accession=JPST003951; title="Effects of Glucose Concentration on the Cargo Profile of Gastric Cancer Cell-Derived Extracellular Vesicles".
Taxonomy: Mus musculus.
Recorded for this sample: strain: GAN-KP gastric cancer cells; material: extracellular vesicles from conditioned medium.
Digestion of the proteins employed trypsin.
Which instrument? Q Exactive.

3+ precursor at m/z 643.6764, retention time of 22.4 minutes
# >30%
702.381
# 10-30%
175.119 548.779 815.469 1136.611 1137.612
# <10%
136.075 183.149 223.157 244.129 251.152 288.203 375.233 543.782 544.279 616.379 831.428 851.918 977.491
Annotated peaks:
y1 175.119
y2 288.203
y6 702.381
y7 815.469
y10 1136.611
b9 977.491
b10-H2O 2+ 548.779
int(HI-CO) 223.157
int(HI) 251.152
immonium Y 136.075
y10 M+1 1137.612
What it could be:
1. KVTAYTEPSHIPSTELR | 90%
Modifications: none
Precursor error: +3.6 ppm
Share of listed intensity explained: 83%
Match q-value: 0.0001
Protein's organism: Mus musculus
Measured neutral mass: 1928.007 Da
Residues whose order the peaks leave open: K1-E7, P8-S9, P12-E15